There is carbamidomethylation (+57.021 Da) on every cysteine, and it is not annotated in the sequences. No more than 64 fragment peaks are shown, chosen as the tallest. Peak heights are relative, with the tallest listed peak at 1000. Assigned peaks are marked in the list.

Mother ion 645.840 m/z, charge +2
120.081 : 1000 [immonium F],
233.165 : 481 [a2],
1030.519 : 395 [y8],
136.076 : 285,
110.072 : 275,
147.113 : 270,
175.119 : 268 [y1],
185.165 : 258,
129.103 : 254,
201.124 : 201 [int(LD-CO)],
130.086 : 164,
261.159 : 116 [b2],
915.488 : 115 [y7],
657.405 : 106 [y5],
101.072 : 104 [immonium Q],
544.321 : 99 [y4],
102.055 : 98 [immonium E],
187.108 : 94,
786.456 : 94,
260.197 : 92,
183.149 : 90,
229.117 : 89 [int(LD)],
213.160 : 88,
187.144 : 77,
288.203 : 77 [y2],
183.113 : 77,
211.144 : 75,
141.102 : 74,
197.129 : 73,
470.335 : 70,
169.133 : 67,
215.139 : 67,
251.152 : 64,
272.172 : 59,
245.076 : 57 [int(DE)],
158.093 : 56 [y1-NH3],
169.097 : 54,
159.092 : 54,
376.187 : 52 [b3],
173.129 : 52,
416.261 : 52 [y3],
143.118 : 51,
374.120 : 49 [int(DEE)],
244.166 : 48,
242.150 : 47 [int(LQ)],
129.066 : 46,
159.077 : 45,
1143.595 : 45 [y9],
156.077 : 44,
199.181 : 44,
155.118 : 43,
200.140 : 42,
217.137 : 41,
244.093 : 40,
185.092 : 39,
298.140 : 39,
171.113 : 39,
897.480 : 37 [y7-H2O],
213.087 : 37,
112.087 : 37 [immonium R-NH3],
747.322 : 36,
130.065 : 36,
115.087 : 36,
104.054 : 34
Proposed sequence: FLDEELQQLR (prob. 99%)
Chemical formula: C57H91N15O19 | Bonds covered: 8 of 9 | Protein: E3 ubiquitin-protein ligase listerin (Y54E10A.11, Q65XX2) | Protein positions: 824-833 | Taxon: Caenorhabditis elegans | Neutral mass: 1289.665 Da | Residues the ladder does not order: none

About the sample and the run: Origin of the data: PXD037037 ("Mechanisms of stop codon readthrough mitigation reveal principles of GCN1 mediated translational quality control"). Species in the dataset: Caenorhabditis elegans and Homo sapiens. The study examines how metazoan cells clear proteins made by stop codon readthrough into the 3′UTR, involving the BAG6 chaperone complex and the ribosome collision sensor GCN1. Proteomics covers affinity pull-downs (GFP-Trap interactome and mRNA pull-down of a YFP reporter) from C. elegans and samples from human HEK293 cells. Peptides were produced with trypsin as the protease. Acquisition: HCD on Q Exactive HF.